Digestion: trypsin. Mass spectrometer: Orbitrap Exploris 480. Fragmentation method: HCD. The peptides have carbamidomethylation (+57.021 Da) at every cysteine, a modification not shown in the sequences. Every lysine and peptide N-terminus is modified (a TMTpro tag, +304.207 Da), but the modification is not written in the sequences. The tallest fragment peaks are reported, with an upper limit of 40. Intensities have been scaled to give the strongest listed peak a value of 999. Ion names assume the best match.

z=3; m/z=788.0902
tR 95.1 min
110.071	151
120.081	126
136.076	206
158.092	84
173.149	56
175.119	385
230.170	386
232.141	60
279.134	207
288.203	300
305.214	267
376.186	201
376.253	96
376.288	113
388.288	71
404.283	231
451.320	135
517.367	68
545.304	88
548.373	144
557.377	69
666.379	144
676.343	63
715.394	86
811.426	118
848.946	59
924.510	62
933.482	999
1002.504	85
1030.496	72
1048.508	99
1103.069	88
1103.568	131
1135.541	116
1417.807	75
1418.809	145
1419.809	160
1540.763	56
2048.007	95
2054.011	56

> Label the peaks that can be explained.
imm(F) at 120.081, y(1)-NH3 at 158.092, y(1) at 175.119, y(2) at 288.203, whole tag at 305.214, a(1) at 376.288, b(1) at 404.283, y(5) at 545.304, b(3) at 666.379, y(6) at 676.343, b(7)++ at 715.394, y(13)++ at 848.946, y(9) at 933.482, y(10)-H2O at 1030.496, y(10) at 1048.508, y(11) at 1135.541

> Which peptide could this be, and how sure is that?
VFDKESN[Deamidated]GTVMGAELR (0.99)

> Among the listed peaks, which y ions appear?
y1, y2, y5, y6, y9, y10, y11 and y13.

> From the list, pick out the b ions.
b1, b3 and b7.

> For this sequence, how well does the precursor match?
The theoretical value, m/z 788.0905, yields a relative error of -0.3 ppm.